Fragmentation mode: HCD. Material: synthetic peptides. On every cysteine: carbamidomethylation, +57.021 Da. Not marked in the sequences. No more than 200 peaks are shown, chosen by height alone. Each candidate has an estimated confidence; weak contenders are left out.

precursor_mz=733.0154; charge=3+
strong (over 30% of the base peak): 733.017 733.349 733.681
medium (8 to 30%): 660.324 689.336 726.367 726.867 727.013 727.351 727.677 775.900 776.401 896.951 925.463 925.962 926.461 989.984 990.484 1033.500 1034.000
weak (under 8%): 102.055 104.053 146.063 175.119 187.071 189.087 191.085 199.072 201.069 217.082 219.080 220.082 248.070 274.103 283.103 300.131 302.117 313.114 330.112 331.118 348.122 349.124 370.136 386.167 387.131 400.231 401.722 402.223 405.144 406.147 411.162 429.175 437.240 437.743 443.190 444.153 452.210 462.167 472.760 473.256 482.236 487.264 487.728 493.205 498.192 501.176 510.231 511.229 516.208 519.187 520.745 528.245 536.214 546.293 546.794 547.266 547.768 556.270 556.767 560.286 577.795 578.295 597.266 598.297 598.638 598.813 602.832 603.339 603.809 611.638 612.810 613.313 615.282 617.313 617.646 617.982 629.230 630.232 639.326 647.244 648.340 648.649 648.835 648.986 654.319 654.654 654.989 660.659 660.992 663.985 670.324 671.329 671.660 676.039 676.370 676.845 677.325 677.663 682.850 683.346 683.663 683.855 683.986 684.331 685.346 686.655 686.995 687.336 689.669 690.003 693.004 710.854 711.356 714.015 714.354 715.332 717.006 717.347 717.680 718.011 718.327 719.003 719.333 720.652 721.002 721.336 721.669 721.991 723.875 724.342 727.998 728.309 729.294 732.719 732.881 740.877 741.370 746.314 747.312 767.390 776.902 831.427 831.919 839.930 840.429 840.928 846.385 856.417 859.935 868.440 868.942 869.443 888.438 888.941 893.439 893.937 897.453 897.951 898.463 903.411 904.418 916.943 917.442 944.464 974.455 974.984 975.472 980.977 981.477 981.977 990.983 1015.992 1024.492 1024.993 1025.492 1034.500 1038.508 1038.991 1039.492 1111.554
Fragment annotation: 175.119 is y(1)+; 401.722 is y(6)++; 437.240 is y(7)++; 472.760 is y(8)++; 546.293 is y(9)++; 602.832 is y(10)++; 682.850 is y(11)++; 726.367 is y(12)++; 775.900 is y(13)++; 839.930 is y(14)++; 868.440 is y(15)++; 896.951 is y(16)++; 925.463 is y(17)++; 617.313 is y(17)+++; 989.984 is y(18)++; 660.324 is y(18)+++; 1033.500 is y(19)++; 689.336 is y(19)+++; 219.080 is b(2)+; 348.122 is b(3)+; 405.144 is b(4)+; 462.167 is b(5)+; 519.187 is b(6)+; 647.244 is b(7)+; 746.314 is b(8)+; 767.390 is y(13)-NH3++; 859.935 is y(15)-NH3++; 888.438 is y(16)-NH3++; 916.943 is y(17)-NH3++; 980.977 is y(18)-H2O++; 981.477 is y(18)-NH3++; 1024.492 is y(19)-H2O++; 201.069 is b(2)-H2O+; 330.112 is b(3)-H2O+; 387.131 is b(4)-H2O+; 444.153 is b(5)-H2O+; 501.176 is b(6)-H2O+; 629.230 is b(7)-H2O+; 728.309 is b(8)-H2O+; 729.294 is b(8)-NH3+; 191.085 is a(2)+; 727.013 is p-H2O+++; 733.017 is p+++; 187.071 is int EG; 189.087 is int SE-CO; 199.072 is int SE-H2O; 217.082 is int SE; 248.070 is int SC; 274.103 is int SEG; 300.131 is int GGGQ; 102.055 is immonium E; 104.053 is immonium M; 220.082 is b(2)+ isotope; 331.118 is b(3)-H2O+ isotope; 349.124 is b(3)+ isotope; 402.223 is y(6)++ isotope; 406.147 is b(4)+ isotope; 437.743 is y(7)++ isotope; 546.794 is y(9)++ isotope; 603.339 is y(10)++ isotope; 617.646 is y(17)+++ isotope; 617.982 is y(17)+++ 2nd isotope; 630.232 is b(7)-H2O+ isotope; 660.659 is y(18)+++ isotope; 660.992 is y(18)+++ 2nd isotope; 683.346 is y(11)++ isotope; 689.669 is y(19)+++ isotope; 690.003 is y(19)+++ 2nd isotope; 726.867 is y(12)++ isotope; 727.351 is p-H2O+++ isotope; 733.349 is p+++ isotope; 733.681 is p+++ 2nd isotope; 747.312 is b(8)+ isotope; 776.401 is y(13)++ isotope; 776.902 is y(13)++ 2nd isotope; 840.429 is y(14)++ isotope; 840.928 is y(14)++ 2nd isotope; 868.942 is y(15)++ isotope; 869.443 is y(15)++ 2nd isotope; 888.941 is y(16)-NH3++ isotope; 897.453 is y(16)++ isotope; 897.951 is y(16)++ 2nd isotope; 917.442 is y(17)-NH3++ isotope; 925.962 is y(17)++ isotope; 926.461 is y(17)++ 2nd isotope; 981.977 is y(18)-NH3++ isotope; 990.484 is y(18)++ isotope; 990.983 is y(18)++ 2nd isotope; 1024.993 is y(19)-H2O++ isotope; 1025.492 is y(19)-H2O++ 2nd isotope; 1034.000 is y(19)++ isotope; 1034.500 is y(19)++ 2nd isotope
Proposed sequence: MSEGGGQVSCIFAAPTRLCR
Confidence: 0.99
Theoretical neutral mass: 2196.0238 Da
Mass error: +0.3 ppm
Matched intensity: 88%
Order not fixed by the main ion series: P15-C19